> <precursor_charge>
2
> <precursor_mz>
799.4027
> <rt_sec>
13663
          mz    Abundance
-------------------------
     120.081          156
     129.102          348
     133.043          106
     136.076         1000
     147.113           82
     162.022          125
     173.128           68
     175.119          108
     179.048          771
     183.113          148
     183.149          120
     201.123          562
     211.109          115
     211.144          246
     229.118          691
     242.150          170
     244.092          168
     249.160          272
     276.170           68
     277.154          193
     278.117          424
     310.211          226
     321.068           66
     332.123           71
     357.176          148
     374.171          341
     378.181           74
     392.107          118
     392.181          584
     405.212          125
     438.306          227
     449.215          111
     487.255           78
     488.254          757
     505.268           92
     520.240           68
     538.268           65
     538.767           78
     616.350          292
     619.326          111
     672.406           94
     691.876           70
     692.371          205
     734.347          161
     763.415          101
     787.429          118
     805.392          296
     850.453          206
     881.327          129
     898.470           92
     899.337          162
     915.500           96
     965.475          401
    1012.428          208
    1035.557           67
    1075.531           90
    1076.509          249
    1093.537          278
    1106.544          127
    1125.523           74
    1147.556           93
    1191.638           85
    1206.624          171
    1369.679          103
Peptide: EVYLQDSFKPLVC(cam)
Certainty: firm, 99%
Modifications: carbamidomethylation on C13; Molecular formula: C73H112N16O22S; Calculated monoisotopic mass: 1596.7858 Da; Explained intensity: 74%; Protein match: 5'-AMP-activated protein kinase subunit gamma-1 (PRKAG1, P54619); Protein's organism: Homo sapiens; Neutral mass: 1596.791 Da; Order not fixed by the main ion series: E1-V2, P10-L11
Peak identities:
  120.081 Imm-F
  133.043 Imm-C(cam)
  136.076 Imm-Y
  179.048 y1
  183.149 int PL-CO
  201.123 a2
  211.109 b2-H2O
  211.144 int PL
  229.118 b2
  242.150 int LQ
  244.092 int QD
  249.160 int YL-CO
  276.170 int FK
  277.154 int YL
  278.117 y2
  310.211 int PLV
  357.176 int LQD
  374.171 b3-H2O
  392.181 b3
  405.212 int YLQ
  438.306 int KPLV
  487.255 b4-H2O
  488.254 y4
  505.268 b4
  520.240 int YLQD
  538.268 y9-H2O^2
  538.767 y9-H2O^2 13C
  616.350 y5
  763.415 y6
  850.453 y7
  965.475 y8
  1075.531 y9-H2O
  1076.509 y9-NH3
  1093.537 y9
  1206.624 y10
  1369.679 y11

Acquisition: The material is from Homo sapiens. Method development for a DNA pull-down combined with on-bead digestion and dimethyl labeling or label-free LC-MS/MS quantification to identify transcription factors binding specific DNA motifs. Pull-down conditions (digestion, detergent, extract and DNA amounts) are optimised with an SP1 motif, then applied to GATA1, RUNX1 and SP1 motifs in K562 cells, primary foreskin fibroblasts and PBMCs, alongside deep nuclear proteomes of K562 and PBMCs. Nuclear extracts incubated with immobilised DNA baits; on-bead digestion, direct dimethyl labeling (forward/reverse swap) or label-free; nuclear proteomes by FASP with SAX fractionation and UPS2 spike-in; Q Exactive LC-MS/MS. The sample: material: peripheral blood mononuclear cell nuclear extract; treatment: none (nuclear proteome); extract: nuclear extract, FASP digest; method: label-free, SAX fractionation; fraction: SAX pH 8. The fragments were produced by HCD.